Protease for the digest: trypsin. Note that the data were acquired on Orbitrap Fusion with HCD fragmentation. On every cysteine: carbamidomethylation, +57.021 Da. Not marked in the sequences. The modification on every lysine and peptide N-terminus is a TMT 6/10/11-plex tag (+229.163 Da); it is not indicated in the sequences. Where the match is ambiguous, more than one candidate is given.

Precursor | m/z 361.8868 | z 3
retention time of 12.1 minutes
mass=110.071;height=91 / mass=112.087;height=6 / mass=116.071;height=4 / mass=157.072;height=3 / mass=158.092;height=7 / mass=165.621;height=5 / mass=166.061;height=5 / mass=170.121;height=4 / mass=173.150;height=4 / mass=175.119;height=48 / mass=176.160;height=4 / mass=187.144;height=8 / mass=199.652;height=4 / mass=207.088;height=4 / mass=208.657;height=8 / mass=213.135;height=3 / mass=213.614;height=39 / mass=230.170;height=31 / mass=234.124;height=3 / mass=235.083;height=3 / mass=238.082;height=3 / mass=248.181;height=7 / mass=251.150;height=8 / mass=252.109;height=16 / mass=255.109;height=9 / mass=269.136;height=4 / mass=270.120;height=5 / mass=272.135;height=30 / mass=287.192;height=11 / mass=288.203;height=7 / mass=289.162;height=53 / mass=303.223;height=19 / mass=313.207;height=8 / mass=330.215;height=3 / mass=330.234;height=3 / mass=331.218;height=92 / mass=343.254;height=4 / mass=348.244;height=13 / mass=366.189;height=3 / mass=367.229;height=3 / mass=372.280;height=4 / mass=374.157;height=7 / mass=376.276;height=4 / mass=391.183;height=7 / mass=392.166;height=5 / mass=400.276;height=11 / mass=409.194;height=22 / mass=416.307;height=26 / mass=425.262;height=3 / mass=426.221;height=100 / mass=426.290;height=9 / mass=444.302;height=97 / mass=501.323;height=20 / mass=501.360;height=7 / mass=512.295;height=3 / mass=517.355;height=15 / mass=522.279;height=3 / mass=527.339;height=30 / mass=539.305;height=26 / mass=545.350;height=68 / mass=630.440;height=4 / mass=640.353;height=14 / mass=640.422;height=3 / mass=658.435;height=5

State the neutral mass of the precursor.
Mass (neutral) 1082.639 Da, computed as (m/z − 1.00728) × 3.

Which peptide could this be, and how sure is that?
1. TITIHNR [99%]

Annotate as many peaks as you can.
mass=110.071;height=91 [imm(H)] / mass=112.087;height=6 [imm(R-NH3)] / mass=116.071;height=4 [?] / mass=157.072;height=3 [?] / mass=158.092;height=7 [y1-NH3] / mass=165.621;height=5 [?] / mass=166.061;height=5 [?] / mass=170.121;height=4 [?] / mass=173.150;height=4 [?] / mass=175.119;height=48 [y1] / mass=176.160;height=4 [?] / mass=187.144;height=8 [?] / mass=199.652;height=4 [?] / mass=207.088;height=4 [?] / mass=208.657;height=8 [?] / mass=213.135;height=3 [?] / mass=213.614;height=39 [y3(2+)] / mass=230.170;height=31 [tag ion] / mass=234.124;height=3 [?] / mass=235.083;height=3 [?] / mass=238.082;height=3 [?] / mass=248.181;height=7 [?] / mass=251.150;height=8 [int IH] / mass=252.109;height=16 [int HN] / mass=255.109;height=9 [?] / mass=269.136;height=4 [?] / mass=270.120;height=5 [?] / mass=272.135;height=30 [y2-NH3] / mass=287.192;height=11 [?] / mass=288.203;height=7 [?] / mass=289.162;height=53 [y2] / mass=303.223;height=19 [a1] / mass=313.207;height=8 [?] / mass=330.215;height=3 [?] / mass=330.234;height=3 [?] / mass=331.218;height=92 [b1] / mass=343.254;height=4 [?] / mass=348.244;height=13 [?] / mass=366.189;height=3 [?] / mass=367.229;height=3 [?] / mass=372.280;height=4 [?] / mass=374.157;height=7 [?] / mass=376.276;height=4 [?] / mass=391.183;height=7 [?] / mass=392.166;height=5 [?] / mass=400.276;height=11 [?] / mass=409.194;height=22 [y3-NH3] / mass=416.307;height=26 [a2] / mass=425.262;height=3 [?] / mass=426.221;height=100 [y3] / mass=426.290;height=9 [b2-H2O] / mass=444.302;height=97 [b2] / mass=501.323;height=20 [?] / mass=501.360;height=7 [?] / mass=512.295;height=3 [?] / mass=517.355;height=15 [a3] / mass=522.279;height=3 [y4-NH3] / mass=527.339;height=30 [b3-H2O] / mass=539.305;height=26 [y4] / mass=545.350;height=68 [b3] / mass=630.440;height=4 [a4] / mass=640.353;height=14 [y5] / mass=640.422;height=3 [b4-H2O] / mass=658.435;height=5 [b4]

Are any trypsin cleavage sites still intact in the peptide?
No site was missed.

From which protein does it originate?
Hydrocephalus-inducing protein homolog (HYDIN, Q4G0P3), residues 318 to 324.